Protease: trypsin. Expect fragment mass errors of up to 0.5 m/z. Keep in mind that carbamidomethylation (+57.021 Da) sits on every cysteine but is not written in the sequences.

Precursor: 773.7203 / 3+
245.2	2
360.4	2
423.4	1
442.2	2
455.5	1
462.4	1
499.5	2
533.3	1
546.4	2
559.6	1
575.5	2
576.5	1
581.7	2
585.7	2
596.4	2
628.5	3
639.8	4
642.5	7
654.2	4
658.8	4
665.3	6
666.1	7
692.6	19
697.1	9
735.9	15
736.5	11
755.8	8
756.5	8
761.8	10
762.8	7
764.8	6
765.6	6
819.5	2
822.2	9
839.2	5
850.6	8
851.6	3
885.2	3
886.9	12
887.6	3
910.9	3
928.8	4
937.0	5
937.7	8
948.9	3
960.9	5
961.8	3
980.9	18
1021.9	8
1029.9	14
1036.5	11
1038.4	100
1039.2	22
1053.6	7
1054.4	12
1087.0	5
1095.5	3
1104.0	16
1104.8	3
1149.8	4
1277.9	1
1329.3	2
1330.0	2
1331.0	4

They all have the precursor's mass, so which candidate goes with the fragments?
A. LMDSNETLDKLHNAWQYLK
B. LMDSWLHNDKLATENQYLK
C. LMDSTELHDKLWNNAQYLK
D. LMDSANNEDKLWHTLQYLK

C.

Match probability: 0.99
Annotation: 423.4 y3, 642.5 b11²⁺, 654.2 y16³⁺, 692.6 y17³⁺, 697.1 y11²⁺, 736.5 y6, 756.5 y12-H2O²⁺, 765.6 y12²⁺, 822.2 y13²⁺, 850.6 y7, 851.6 y7 M+1, 885.2 b15²⁺, 886.9 y14²⁺, 937.0 y15²⁺, 948.9 b16²⁺, 980.9 y16²⁺, 1021.9 b17-H2O²⁺ or b17-NH3²⁺, 1036.5 y8, 1038.4 y17²⁺, 1087.0 b18²⁺, 1104.0 y18²⁺, 1149.8 y9